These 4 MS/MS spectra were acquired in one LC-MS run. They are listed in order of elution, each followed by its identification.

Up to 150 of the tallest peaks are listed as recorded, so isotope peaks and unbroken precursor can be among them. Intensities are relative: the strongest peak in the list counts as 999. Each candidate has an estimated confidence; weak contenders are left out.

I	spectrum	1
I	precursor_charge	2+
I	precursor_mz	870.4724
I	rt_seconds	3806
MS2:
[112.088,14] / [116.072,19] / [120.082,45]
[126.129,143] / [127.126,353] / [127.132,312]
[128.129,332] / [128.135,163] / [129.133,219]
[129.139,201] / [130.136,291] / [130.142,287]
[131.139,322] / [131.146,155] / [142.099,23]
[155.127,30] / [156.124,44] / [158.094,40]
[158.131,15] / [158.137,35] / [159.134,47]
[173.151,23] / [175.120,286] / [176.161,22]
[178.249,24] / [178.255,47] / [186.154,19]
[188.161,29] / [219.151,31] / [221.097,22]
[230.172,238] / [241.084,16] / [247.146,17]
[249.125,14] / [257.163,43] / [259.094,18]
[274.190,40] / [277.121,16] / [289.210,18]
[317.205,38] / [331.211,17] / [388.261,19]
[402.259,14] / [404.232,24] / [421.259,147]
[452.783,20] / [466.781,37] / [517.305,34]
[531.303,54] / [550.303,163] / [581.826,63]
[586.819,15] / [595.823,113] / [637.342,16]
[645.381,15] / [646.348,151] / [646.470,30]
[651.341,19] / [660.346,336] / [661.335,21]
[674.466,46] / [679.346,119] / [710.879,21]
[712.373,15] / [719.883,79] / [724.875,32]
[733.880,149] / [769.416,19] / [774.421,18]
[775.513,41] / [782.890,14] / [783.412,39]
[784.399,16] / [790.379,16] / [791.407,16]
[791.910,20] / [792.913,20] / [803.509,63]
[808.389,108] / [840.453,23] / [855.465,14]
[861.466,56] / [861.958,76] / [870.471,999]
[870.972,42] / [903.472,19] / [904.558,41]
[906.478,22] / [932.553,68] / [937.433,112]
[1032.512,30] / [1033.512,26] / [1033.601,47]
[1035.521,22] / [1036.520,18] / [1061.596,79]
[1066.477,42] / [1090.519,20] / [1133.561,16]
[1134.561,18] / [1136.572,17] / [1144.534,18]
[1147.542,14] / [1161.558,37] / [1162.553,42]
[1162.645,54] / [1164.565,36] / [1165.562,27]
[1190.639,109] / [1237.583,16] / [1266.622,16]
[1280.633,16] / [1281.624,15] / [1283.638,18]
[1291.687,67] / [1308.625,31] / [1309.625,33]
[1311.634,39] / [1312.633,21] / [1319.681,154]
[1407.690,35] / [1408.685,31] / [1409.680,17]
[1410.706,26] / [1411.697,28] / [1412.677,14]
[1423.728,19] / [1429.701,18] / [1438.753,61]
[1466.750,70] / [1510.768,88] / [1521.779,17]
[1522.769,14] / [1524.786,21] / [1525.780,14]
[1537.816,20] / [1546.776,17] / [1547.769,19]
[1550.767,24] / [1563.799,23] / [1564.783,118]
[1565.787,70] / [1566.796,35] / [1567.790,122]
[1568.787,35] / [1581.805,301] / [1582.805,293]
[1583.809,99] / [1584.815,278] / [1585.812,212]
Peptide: [+229.1629]-SK[+229.1629]EEEEEFVR
Certainty: confident, 99%
PTMs: a TMT 6/10/11-plex tag on the N-terminus and a TMT 6/10/11-plex tag on K2
Monoisotopic mass: 1738.9143 Da
From protein: 4Fe-4S ferredoxin (Dhaf_0249, B8G0P8)
Location: 70-79
Precursor neutral mass: 1738.930 Da
Fragment matches:
mz,ion
175.12,y1
274.19,y2
421.26,y3
550.30,y4
679.35,y5
808.39,y6
937.43,y7
1066.48,y8
1423.73,y9
712.37,y9^2
317.21,b1
674.47,b2
803.51,b3
932.55,b4
1061.60,b5
531.30,b5^2
1190.64,b6
595.82,b6^2
1319.68,b7
660.35,b7^2
1466.75,b8
733.88,b8^2
783.41,b9^2
158.09,y1-17
257.16,y2-17
404.23,y3-17
661.34,y5-18
790.38,y6-18
586.82,b6-18^2
651.34,b7-18^2
724.88,b8-18^2
289.21,a1
646.47,a2
775.51,a3
904.56,a4
1033.60,a5
1162.65,a6
1291.69,a7
1438.75,a8
861.47,precursor-18^2
861.96,precursor-17^2
870.47,precursor^2
219.15,int FV-28
241.08,int EE-18
247.15,int FV
249.13,int EF-28
259.09,int EE
277.12,int EF
112.09,R-17 immonium
120.08,F immonium
230.17,tag ion
126.13,reporter ion
127.13,reporter ion
127.13,reporter ion
128.13,reporter ion
128.14,reporter ion
129.13,reporter ion
129.14,reporter ion
130.14,reporter ion
130.14,reporter ion
131.14,reporter ion
131.15,reporter ion
870.97,precursor^2 M+1

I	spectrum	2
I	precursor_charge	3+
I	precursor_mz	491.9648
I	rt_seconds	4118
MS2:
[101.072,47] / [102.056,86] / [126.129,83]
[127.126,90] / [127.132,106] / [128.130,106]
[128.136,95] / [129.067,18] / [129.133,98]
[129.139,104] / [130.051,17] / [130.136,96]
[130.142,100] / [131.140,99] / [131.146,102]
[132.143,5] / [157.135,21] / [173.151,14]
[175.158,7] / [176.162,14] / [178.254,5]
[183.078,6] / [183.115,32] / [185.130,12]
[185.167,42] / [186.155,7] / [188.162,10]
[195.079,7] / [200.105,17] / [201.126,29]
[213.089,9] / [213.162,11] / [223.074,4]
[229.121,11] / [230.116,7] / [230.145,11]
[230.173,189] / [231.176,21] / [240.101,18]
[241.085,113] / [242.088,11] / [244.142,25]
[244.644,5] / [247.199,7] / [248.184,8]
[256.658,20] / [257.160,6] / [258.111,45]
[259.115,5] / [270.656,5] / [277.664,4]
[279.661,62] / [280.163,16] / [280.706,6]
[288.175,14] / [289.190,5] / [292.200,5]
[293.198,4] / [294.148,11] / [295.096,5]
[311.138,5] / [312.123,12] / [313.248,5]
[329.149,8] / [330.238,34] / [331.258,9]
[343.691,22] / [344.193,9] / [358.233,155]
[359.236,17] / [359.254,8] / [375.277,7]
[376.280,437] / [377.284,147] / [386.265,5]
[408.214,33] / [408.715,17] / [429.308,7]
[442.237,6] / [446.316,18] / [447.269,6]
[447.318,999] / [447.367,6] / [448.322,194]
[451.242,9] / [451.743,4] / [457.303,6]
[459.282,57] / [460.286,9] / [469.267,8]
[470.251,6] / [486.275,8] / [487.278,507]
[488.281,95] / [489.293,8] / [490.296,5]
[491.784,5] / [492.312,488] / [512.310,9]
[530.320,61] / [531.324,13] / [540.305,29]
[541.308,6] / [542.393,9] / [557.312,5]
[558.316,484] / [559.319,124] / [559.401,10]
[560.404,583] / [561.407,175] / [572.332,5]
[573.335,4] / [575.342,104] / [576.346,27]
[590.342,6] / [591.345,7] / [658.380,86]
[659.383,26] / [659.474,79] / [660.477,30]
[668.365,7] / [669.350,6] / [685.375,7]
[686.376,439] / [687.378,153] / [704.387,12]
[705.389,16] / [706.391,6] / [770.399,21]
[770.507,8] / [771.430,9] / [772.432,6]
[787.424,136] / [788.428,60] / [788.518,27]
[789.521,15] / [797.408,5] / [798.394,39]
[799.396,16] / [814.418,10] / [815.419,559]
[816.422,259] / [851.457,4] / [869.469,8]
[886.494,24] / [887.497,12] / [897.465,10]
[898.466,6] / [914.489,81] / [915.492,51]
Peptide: [+229.1629]-QEAQEVIAK[+229.1629]
Certainty: confident, 99%
PTMs: a TMT 6/10/11-plex tag on the N-terminus and a TMT 6/10/11-plex tag on K9
Monoisotopic mass: 1472.8604 Da
From protein: ATP synthase subunit b (atpF, Q24MN7)
Location: 73-81
Precursor neutral mass: 1472.873 Da
Fragment matches:
mz,ion
376.28,y1
447.32,y2
560.40,y3
280.71,y3^2
659.47,y4
330.24,y4^2
788.52,y5
358.23,b1
487.28,b2
558.32,b3
686.38,b4
815.42,b5
914.49,b6
359.25,y1-17
429.31,y2-18
542.39,y3-18
770.51,y5-18
469.27,b2-18
470.25,b2-17
540.31,b3-18
668.37,b4-18
669.35,b4-17
797.41,b5-18
798.39,b5-17
897.47,b6-17
459.28,a2
530.32,a3
658.38,a4
787.42,a5
886.49,a6
157.14,int IA-28
185.13,int IA
185.17,int VI-28
200.11,int AQ
201.13,int EV-28
213.16,int VI
229.12,int EV
230.12,int QE-28
240.10,int QE-18
258.11,int QE
311.14,int EAQ-18
329.15,int EAQ
101.07,Q immonium
102.06,E immonium
230.17,tag ion
126.13,reporter ion
127.13,reporter ion
127.13,reporter ion
128.13,reporter ion
128.14,reporter ion
129.13,reporter ion
129.14,reporter ion
130.14,reporter ion
130.14,reporter ion
131.14,reporter ion
131.15,reporter ion
132.14,reporter ion M+1
231.18,tag ion M+1
259.12,int QE M+1
359.24,b1 M+1
377.28,y1 M+1
448.32,y2 M+1
460.29,a2 M+1
488.28,b2 M+1
531.32,a3 M+1
541.31,b3-18 M+1
559.32,b3 M+1
561.41,y3 M+1
659.38,a4 M+1
660.48,y4 M+1
687.38,b4 M+1
788.43,a5 M+1
789.52,y5 M+1
799.40,b5-17 M+1
816.42,b5 M+1
887.50,a6 M+1
898.47,b6-17 M+1
915.49,b6 M+1

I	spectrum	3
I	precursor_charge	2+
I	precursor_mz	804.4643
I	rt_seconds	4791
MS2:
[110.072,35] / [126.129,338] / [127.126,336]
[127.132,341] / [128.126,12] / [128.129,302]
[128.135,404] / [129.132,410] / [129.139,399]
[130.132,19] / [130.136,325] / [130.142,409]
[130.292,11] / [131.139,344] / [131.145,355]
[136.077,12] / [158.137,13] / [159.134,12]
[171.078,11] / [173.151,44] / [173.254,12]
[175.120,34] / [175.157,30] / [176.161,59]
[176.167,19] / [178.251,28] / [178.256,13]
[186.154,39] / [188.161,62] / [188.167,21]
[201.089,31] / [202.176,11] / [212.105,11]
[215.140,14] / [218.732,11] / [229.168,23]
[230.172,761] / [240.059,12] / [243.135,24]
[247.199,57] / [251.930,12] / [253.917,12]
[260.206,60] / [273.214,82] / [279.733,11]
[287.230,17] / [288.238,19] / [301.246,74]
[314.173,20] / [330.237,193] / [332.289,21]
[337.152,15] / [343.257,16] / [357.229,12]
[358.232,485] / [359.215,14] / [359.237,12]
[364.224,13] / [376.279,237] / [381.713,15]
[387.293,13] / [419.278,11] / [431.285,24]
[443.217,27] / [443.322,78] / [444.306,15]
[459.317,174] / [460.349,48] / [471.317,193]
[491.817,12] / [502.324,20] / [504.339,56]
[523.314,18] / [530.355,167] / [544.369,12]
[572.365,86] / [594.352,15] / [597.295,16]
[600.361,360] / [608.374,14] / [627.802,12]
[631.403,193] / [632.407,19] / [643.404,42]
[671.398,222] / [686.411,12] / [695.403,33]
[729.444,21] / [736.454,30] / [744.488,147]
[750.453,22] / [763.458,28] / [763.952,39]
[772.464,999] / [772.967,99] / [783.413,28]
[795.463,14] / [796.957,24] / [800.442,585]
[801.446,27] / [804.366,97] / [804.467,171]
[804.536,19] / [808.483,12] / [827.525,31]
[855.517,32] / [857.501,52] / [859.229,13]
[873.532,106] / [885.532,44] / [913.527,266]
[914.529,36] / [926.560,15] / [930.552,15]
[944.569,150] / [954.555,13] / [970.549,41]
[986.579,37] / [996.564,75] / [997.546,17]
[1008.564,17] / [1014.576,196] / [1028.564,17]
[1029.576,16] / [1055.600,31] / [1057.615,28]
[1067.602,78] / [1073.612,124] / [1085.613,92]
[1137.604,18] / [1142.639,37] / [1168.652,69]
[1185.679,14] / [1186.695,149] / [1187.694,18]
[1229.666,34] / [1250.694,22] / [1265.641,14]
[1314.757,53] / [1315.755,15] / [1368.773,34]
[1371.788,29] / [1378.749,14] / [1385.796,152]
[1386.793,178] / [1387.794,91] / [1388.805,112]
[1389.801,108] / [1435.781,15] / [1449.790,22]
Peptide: [+229.1629]-QLEAEITAM[+15.9949]K[+229.1629]
Certainty: confident, 99%
PTMs: a TMT 6/10/11-plex tag on the N-terminus, oxidation on M9 and a TMT 6/10/11-plex tag on K10
Monoisotopic mass: 1606.9006 Da
From protein: Methyltransferase type 12 (Dhaf_4464, B8FVR5)
Location: 510-519
Precursor neutral mass: 1606.914 Da
Fragment matches:
mz,ion
376.28,y1
523.31,y2
594.35,y3
695.40,y4
808.48,y5
1008.56,y7
1137.60,y8
1250.69,y9
358.23,b1
471.32,b2
600.36,b3
671.40,b4
800.44,b5
913.53,b6
1014.58,b7
1085.61,b8
459.32,y2-64
530.36,y3-64
631.40,y4-64
744.49,y5-64
873.53,y6-64
944.57,y7-64
1073.61,y8-64
1186.70,y9-64
783.41,b5-17
996.56,b7-18
997.55,b7-17
1067.60,b8-18
1168.65,b9-64
330.24,a1
443.32,a2
572.37,a3
643.40,a4
885.53,a6
986.58,a7
1057.62,a8
772.46,precursor-64^2
795.46,precursor-18^2
804.47,precursor^2
314.17,int LEA
443.22,int LEAE
230.17,tag ion
126.13,reporter ion
127.13,reporter ion
127.13,reporter ion
128.13,reporter ion
128.13,reporter ion
128.14,reporter ion
129.13,reporter ion
129.14,reporter ion
130.13,reporter ion
130.14,reporter ion
130.14,reporter ion
131.14,reporter ion
131.15,reporter ion
359.24,b1 M+1
632.41,y4-64 M+1
772.97,precursor-64^2 M+1
801.45,b5 M+1
914.53,b6 M+1
1187.69,y9-64 M+1

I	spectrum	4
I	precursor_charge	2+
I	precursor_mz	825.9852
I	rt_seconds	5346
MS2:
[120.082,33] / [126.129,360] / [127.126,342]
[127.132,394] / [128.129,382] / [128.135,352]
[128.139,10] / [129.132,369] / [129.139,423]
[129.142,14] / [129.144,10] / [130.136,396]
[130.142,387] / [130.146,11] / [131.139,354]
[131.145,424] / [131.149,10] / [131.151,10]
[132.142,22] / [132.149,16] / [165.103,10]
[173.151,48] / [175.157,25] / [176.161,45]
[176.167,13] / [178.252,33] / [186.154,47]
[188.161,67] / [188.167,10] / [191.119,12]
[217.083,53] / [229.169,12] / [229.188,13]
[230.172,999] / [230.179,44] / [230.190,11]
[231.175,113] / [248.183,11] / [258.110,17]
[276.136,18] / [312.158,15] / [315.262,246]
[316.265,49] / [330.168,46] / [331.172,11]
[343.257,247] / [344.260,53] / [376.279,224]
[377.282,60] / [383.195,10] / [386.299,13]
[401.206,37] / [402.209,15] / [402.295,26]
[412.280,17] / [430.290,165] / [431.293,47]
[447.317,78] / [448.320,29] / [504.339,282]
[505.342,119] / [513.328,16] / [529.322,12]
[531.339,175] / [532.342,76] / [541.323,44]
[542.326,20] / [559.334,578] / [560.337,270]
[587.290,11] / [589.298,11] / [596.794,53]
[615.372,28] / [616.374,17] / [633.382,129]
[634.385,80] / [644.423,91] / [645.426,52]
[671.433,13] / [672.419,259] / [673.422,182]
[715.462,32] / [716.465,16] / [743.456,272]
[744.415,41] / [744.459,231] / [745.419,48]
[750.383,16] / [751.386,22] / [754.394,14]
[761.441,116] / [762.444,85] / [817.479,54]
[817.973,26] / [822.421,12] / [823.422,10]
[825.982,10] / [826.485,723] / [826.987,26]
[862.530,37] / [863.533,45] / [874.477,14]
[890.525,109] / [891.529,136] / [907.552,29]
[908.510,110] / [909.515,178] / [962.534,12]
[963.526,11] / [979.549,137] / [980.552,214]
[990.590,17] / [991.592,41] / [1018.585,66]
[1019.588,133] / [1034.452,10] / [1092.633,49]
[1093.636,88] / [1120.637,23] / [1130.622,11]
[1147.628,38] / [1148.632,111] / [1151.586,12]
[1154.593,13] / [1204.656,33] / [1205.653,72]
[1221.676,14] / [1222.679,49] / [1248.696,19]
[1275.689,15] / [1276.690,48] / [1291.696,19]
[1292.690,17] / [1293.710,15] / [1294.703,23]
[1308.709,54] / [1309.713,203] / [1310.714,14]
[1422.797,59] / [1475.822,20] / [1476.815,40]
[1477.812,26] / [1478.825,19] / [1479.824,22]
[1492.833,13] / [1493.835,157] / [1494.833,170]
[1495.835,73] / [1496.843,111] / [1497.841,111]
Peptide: [+229.1629]-ISEIAFQEGAK[+229.1629]
Certainty: confident, 99%
PTMs: a TMT 6/10/11-plex tag on the N-terminus and a TMT 6/10/11-plex tag on K11
Monoisotopic mass: 1649.9394 Da
From protein: Peptidase M29 aminopeptidase II (Dhaf_2902, B8FYK2)
Location: 41-51
Precursor neutral mass: 1649.956 Da
Fragment matches:
mz,ion
376.28,y1
447.32,y2
504.34,y3
633.38,y4
761.44,y5
908.51,y6
979.55,y7
1092.63,y8
1221.68,y9
1308.71,y10
343.26,b1
430.29,b2
559.33,b3
672.42,b4
743.46,b5
890.53,b6
1018.59,b7
1147.63,b8
1204.66,b9
1275.69,b10
615.37,y4-18
744.42,y5-17
412.28,b2-18
541.32,b3-18
315.26,a1
402.30,a2
531.34,a3
644.42,a4
715.46,a5
862.53,a6
990.59,a7
825.98,precursor^2
217.08,int SE
258.11,int QE
276.14,int FQ
312.16,int SEI-18
330.17,int SEI
401.21,int SEIA
120.08,F immonium
230.17,tag ion
126.13,reporter ion
127.13,reporter ion
127.13,reporter ion
128.13,reporter ion
128.14,reporter ion
128.14,reporter ion
129.13,reporter ion
129.14,reporter ion
129.14,reporter ion
129.14,reporter ion
130.14,reporter ion
130.14,reporter ion
130.15,reporter ion
131.14,reporter ion
131.15,reporter ion
131.15,reporter ion
131.15,reporter ion
231.18,tag ion M+1
316.27,a1 M+1
331.17,int SEI M+1
344.26,b1 M+1
377.28,y1 M+1
402.21,int SEIA M+1
431.29,b2 M+1
448.32,y2 M+1
505.34,y3 M+1
532.34,a3 M+1
542.33,b3-18 M+1
560.34,b3 M+1
616.37,y4-18 M+1
634.39,y4 M+1
645.43,a4 M+1
673.42,b4 M+1
716.47,a5 M+1
744.46,b5 M+1
762.44,y5 M+1

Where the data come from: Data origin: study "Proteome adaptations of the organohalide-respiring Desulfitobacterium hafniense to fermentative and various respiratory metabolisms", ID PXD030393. Material from Desulfitobacterium hafniense DCB-2 was analysed. Digestion was done with trypsin. Mass spectrometer: Orbitrap Fusion Lumos. Fragmentation method: HCD.